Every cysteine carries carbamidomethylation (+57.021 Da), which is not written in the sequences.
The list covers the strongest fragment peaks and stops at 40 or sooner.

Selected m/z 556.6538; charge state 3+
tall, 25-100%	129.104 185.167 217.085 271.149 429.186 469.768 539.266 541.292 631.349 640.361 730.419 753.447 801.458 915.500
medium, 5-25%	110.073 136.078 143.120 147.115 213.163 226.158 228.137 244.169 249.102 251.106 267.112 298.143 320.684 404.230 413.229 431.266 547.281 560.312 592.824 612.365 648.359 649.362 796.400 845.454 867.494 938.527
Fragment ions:
147.12: y1
431.27: y4
560.31: y5
631.35: y6
730.42: y7
801.46: y8
915.50: y9
413.23: b3
541.29: b4
271.15: b4++
640.36: b5
320.68: b5++
753.45: b6
867.49: b7
938.53: b8
469.77: b8++
129.10: y1-H2O
612.37: a5
185.17: internal-VL-CO
213.16: internal-VL
228.14: internal-QV
Proposed sequence: RQQQVLNAVAEQGVK (confidence 0.99)
Calculated monoisotopic mass: 1666.9115 Da | Error: +16.8 ppm | Explained intensity: 67% | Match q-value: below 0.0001 | Precursor neutral mass: 1666.940 Da

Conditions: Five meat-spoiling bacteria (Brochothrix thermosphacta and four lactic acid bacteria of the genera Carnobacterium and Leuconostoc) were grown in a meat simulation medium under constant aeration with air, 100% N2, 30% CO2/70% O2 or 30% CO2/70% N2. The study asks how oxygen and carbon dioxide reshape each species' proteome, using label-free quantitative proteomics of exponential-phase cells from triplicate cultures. Sample conditions: material: bacterial cells; medium: meat simulation medium; time: exponential growth phase. Digested with trypsin. Which instrument and fragmentation? Q Exactive HF-X and HCD.